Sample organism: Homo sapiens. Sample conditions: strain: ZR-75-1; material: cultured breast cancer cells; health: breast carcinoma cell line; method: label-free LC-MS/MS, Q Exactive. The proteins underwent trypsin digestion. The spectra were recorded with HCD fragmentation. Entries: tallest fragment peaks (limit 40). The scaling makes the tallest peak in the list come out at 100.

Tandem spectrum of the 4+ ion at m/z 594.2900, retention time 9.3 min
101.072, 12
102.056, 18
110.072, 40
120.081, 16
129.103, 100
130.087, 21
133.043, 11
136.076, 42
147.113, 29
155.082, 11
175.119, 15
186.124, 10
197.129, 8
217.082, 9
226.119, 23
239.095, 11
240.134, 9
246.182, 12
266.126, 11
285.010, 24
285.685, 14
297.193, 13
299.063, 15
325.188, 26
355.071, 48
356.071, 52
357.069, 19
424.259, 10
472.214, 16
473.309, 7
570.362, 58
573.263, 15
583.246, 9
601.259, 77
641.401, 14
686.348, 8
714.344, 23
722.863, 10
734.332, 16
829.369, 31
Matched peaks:
  147.113 y1 +K
  246.182 y2 +V
  473.309 y5 +GAV
  570.362 y6 +P
  285.685 y6++
  641.401 y7 +A
  722.863 y15++
  472.214 b4
  601.259 b5 +E
  714.344 b6 +I
  829.369 b7 +D
  129.103 y1-H2O
  130.087 y1-NH3
  583.246 b5-H2O
  102.056 a1
  573.263 a5
  686.348 a6
  226.119 int. APG
  325.188 int. PGAV
  424.259 int. PGAVV
  101.072 Imm-Q
  133.043 Imm-C(cam)
First choice: ERGEEIDTGGGKQESC[Carbamidomethyl]APGAVVK (fairly high)
Elemental formula: C96H160N30O38S
Mass error: +3.3 ppm
Cleavages seen: 10 of 22
Taxon: Homo sapiens
Precursor neutral mass: 2373.131 Da
Residues whose order the peaks leave open: E1-E4, G9-C16, G19-V21